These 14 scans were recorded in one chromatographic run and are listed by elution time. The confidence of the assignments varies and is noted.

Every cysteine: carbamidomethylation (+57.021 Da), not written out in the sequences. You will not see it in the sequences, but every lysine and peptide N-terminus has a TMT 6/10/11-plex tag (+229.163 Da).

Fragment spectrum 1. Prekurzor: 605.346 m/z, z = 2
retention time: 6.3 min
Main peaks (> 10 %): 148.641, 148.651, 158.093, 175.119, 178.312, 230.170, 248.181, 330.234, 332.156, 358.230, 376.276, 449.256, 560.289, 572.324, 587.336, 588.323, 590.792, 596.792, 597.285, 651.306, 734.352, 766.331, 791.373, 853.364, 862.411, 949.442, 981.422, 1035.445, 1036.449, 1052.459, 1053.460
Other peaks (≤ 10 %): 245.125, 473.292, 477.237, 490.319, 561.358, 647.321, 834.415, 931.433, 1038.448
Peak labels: none made
Candidate sequences: none found
Observed mass: 1208.677 Da
Part of the spectrum fits: QSDSSGASSR (2+, m/z 605.80): y1+ 175.12, b3+ 560.29, b4+ 647.32, y7+ 651.31, b5+ 734.35, y8+ 766.33, b6+ 791.37, y9+ 853.36, b7+ 862.41, b8+ 949.44

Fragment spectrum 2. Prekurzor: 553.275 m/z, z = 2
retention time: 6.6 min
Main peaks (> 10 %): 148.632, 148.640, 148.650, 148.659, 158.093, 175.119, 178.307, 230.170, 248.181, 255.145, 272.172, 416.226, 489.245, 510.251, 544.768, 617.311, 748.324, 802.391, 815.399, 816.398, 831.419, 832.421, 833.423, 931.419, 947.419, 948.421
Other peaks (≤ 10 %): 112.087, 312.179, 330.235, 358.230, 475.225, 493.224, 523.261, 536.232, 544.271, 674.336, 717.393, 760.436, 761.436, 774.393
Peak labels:
m/z 112.09: immonium R-NH3
m/z 158.09: y1-NH3+
m/z 175.12: y1+
m/z 230.17: cleaved tag
m/z 330.24: a1+
m/z 358.23: b1+
m/z 489.25: y4+
m/z 544.27: p-H2O++
m/z 544.77: p-NH3++
m/z 617.31: b4+
m/z 674.34: b5+
m/z 748.32: y7+
m/z 774.39: a6+
m/z 802.39: b6+
Candidate sequences:
1. QGSDGQER	80%
Observed mass: 1104.535 Da

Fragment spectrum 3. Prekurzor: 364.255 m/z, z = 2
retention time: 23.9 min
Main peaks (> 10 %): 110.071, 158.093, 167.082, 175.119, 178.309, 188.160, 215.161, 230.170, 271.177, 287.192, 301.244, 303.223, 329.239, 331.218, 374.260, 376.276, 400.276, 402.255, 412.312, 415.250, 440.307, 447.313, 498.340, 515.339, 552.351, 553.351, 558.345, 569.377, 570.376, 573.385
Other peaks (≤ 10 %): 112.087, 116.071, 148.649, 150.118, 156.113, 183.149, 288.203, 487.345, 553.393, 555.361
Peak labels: none made
Candidate sequences: none found
Observed mass: 726.495 Da

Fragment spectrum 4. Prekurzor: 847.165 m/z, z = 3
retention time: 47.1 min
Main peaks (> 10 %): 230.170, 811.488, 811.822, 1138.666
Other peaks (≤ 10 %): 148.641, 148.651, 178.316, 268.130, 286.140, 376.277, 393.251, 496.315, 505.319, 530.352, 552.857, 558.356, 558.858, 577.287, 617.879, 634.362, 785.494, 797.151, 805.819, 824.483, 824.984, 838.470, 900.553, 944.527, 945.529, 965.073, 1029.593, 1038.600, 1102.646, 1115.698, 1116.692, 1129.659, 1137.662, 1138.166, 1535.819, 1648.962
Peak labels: none made
Candidate sequences: no reliable match
Observed mass: 2538.473 Da

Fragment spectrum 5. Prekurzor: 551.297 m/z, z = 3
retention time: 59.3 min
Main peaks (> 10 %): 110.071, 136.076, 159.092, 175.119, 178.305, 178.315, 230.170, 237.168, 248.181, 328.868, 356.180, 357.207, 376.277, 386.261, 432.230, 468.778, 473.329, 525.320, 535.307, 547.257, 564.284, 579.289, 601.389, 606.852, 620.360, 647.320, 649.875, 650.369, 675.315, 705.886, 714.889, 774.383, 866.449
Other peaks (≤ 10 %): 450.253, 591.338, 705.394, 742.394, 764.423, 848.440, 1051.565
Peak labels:
m/z 230.17: cleaved tag
m/z 237.17: y2++
m/z 376.28: y1+
m/z 432.23: b2+
m/z 473.33: y2+
m/z 620.36: y3+
Candidate sequences:
1. SDFVQEPM[+15.9949]PK	60%
Observed mass: 1650.869 Da

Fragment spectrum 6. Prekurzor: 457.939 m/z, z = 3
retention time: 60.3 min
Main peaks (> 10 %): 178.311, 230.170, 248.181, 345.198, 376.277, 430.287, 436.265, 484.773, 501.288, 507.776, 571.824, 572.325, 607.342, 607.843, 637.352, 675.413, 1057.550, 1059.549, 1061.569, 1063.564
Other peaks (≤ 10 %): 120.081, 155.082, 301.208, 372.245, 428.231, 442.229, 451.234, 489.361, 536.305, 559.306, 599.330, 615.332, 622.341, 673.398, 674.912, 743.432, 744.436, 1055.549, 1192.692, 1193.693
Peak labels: none made
Candidate sequences: no peptide assigned
Observed mass: 1370.795 Da

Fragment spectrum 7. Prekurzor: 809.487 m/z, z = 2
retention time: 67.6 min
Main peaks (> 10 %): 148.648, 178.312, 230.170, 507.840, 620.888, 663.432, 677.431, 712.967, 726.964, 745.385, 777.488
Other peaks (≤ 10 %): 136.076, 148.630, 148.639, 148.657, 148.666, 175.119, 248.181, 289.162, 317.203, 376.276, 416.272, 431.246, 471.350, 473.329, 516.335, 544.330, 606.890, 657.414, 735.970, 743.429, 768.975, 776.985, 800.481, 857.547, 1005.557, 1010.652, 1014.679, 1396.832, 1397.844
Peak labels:
m/z 230.17: cleaved tag
m/z 317.20: b1+
m/z 431.25: b2+
m/z 507.84: b5++
m/z 516.34: a3+
m/z 544.33: b3+
m/z 620.89: b7++
m/z 657.41: b4+
m/z 677.43: b8++
m/z 726.96: b9++
m/z 777.49: p-CH4SO++
m/z 800.48: p-H2O++
m/z 1010.65: y7-CH4SO+
m/z 1014.68: b5+
Candidate sequences:
1. SNILKPEIVM[+15.9949]	85%
Monoisotopic mass: 1616.9577 Da
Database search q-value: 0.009
Observed mass: 1616.959 Da

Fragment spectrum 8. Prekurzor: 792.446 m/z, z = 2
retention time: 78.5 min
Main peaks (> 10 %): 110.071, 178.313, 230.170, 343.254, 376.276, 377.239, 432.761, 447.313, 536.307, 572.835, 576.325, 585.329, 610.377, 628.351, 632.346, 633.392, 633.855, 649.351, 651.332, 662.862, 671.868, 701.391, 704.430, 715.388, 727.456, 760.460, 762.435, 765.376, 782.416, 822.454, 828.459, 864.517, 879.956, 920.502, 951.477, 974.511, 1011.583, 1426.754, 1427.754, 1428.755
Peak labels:
m/z 230.17: cleaved tag
m/z 376.28: y1+
m/z 377.24: b1+
m/z 610.38: y3+
m/z 649.35: b4+
m/z 762.44: b5+
m/z 822.45: y5+
m/z 974.51: b7+
Candidate sequences:
1. FSGQIPDSFK	80%
Observed mass: 1582.877 Da

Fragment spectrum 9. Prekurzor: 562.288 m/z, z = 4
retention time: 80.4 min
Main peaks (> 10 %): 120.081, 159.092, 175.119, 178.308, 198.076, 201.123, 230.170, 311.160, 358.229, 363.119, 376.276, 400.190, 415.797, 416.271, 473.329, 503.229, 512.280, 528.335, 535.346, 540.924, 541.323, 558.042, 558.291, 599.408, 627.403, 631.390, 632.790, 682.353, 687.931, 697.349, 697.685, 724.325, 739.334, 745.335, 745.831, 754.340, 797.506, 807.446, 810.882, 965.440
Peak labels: none made
Candidate sequences: not identified
Observed mass: 2245.123 Da

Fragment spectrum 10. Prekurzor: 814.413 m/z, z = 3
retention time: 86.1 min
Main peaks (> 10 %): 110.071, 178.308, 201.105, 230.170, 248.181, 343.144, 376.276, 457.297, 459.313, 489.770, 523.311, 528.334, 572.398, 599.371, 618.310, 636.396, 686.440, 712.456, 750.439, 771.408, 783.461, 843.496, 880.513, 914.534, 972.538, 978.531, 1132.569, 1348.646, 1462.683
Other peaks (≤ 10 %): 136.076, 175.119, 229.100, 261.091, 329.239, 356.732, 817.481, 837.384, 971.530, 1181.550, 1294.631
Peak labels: none made
Candidate sequences: none found
Observed mass: 2440.217 Da
Part of the spectrum fits: VQAALMECSENPMNIM[+15.9949]K (3+, m/z 814.08): y1+ 376.28, b2+ 457.30, y2+ 523.31, b3+ 528.33, b4+ 599.37, y3+ 636.40, b5+ 712.46, y4+ 750.44, b6+ 843.50, b7+ 972.54, y6+ 978.53, b8+ 1132.57, b10+ 1348.65, b11+ 1462.68

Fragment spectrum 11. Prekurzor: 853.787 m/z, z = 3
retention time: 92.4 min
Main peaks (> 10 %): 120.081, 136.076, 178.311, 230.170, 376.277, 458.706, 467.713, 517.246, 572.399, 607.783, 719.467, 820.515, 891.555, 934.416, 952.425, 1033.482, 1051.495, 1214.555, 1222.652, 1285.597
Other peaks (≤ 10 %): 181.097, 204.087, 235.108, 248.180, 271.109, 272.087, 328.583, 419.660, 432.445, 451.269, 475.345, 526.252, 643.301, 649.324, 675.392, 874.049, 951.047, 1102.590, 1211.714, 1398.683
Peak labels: none made
Candidate sequences: none found
Observed mass: 2558.339 Da
Part of the spectrum fits: MQSSDSSVYAIGDVATFPVK (3+, m/z 854.12): y1+ 376.28, y2+ 475.35, y3+ 572.40, y4+ 719.47, y5+ 820.52, y6+ 891.56, b7+ 952.43, b8+ 1051.50, b9+ 1214.56, b10+ 1285.60, b11+ 1398.68

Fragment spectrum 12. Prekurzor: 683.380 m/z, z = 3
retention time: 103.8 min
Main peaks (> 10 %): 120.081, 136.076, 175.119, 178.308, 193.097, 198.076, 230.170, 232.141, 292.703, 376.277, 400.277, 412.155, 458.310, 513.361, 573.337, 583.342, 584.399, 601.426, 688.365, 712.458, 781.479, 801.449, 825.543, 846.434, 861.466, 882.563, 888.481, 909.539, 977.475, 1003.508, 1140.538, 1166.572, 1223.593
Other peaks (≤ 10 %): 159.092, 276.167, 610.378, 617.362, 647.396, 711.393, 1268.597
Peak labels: none made
Candidate sequences: unidentified
Observed mass: 2047.118 Da

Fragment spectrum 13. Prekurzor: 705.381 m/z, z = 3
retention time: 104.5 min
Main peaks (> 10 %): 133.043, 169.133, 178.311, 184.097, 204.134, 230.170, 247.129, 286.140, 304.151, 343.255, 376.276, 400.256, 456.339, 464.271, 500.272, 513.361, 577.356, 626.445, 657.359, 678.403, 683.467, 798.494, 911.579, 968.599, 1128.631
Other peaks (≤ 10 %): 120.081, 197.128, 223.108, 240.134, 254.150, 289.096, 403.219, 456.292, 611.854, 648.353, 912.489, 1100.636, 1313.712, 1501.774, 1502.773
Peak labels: none made
Candidate sequences: not identified
Observed mass: 2113.121 Da

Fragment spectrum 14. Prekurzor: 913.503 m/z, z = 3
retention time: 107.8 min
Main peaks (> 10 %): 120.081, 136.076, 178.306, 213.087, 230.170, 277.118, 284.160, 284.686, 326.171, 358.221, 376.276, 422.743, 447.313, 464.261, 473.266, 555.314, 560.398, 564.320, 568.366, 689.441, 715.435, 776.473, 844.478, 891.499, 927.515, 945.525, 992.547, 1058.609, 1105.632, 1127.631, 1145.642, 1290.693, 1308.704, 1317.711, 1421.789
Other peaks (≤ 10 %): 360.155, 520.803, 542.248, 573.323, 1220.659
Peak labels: none made
Candidate sequences: unassigned
Observed mass: 2737.487 Da

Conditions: organism=Arabidopsis thaliana. Experimental condition: strain: Col-4; material: seedlings; genotype: wild type; medium: half-strength Murashige and Skoog, 1% sucrose, agar; fraction: 5. The proteins were cleaved with trypsin. MS instrument: Orbitrap Fusion Lumos | fragmentation: HCD.